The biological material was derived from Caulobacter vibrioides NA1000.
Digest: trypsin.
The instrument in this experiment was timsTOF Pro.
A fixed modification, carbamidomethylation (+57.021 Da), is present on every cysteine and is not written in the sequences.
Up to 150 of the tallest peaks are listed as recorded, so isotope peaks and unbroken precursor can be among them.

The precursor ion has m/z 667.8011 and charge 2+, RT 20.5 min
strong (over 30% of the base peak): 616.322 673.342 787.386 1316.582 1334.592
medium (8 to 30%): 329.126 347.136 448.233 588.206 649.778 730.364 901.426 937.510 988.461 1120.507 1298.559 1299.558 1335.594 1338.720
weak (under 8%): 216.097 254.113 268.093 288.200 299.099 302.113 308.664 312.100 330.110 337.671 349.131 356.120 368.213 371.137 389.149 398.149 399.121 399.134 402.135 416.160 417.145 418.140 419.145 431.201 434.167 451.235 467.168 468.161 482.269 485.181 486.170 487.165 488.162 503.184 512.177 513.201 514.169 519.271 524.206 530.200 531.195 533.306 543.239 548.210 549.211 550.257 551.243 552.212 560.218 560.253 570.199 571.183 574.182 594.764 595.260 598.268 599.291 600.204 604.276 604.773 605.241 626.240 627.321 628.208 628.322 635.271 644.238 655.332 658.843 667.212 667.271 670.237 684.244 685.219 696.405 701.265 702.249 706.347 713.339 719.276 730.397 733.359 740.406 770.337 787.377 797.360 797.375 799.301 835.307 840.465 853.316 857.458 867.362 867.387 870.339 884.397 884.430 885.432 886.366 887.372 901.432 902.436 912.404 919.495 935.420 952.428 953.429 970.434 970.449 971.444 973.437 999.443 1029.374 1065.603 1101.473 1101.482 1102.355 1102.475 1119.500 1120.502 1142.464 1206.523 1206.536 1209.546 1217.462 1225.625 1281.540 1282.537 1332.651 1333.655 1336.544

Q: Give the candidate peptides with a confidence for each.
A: QSMSNGGGPACLR (near certain)

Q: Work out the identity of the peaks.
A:
216.097 → b2
288.200 → y2
329.126 → b3-H2O
330.110 → b3-NH3
347.136 → b3
416.160 → b4-H2O
417.145 → b4-NH3
434.167 → b4
448.233 → y3
519.271 → y4
530.200 → b5-H2O
548.210 → b5
551.243 → y11-H2O²⁺
560.253 → y11²⁺
588.206 → b6-NH3
594.764 → y12-H2O²⁺
595.260 → y12-NH3²⁺
599.291 → y5-NH3
616.322 → y5
644.238 → b7-H2O
673.342 → y6
701.265 → b8-H2O
702.249 → b8-NH3
713.339 → y7-NH3
719.276 → b8
730.364 → y7
787.386 → y8
799.301 → b9-NH3
870.339 → b10-NH3
884.397 → y9-NH3
901.432 → y9
902.436 → y9 M+1
970.449 → y10-H2O
971.444 → y10-H2O M+1
988.461 → y10
1101.482 → y11-H2O
1102.475 → y11-NH3
1119.500 → y11
1120.502 → y11 M+1
1142.464 → b12-H2O
1206.536 → y12
1334.592 → precursor
1335.594 → precursor M+1

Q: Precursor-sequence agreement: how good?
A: m/z calculated: 667.8006. Resulting error: +0.7 ppm.